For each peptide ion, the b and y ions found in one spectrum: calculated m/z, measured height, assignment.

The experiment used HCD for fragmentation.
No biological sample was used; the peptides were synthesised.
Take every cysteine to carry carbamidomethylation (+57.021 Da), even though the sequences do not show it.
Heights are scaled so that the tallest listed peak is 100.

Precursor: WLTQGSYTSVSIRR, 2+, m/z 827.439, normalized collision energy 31
175.119 97 y1
300.171 59 b2
401.218 23 b3
444.304 5 y3
529.277 6 b4
531.336 9 y4
563.304 17 y10 2+
586.298 5 b5
627.333 22 y11 2+
630.405 5 y5
677.857 100 y12 2+
717.437 11 y6
734.399 36 y13 2+
981.548 12 y8
1068.580 6 y9
1125.601 26 y10
1253.660 10 y11
1354.707 24 y12
1479.759 26 b13

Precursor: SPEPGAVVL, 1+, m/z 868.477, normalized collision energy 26
185.092 2 b2
231.170 1 y2
314.135 6 b3
330.239 1 y3
411.187 2 b4
468.209 5 b5
539.246 31 b6
555.350 100 y6
638.314 76 b7
684.393 6 y7
737.383 54 b8
781.445 3 y8

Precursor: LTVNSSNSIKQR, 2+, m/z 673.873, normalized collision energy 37
175.119 73 y1
215.139 56 b2
303.178 37 y2
431.272 23 y3
517.273 11 y9 2+
566.807 8 y10 2+
631.389 32 y5
745.432 34 y6
832.464 57 y7
919.496 81 y8
1033.538 100 y9
1132.607 47 y10

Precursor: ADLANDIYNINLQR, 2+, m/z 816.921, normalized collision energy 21
175.119 23 y1
187.071 10 b2
300.155 22 b3
303.178 12 y2
371.193 21 b4
416.262 14 y3
485.235 14 b5
530.305 47 y4
600.262 19 b6
643.389 14 y5
713.346 20 b7
757.432 37 y6
876.410 19 b8
920.495 100 y7
1033.579 27 y8
1103.537 30 b10
1148.606 22 y9
1262.649 30 y10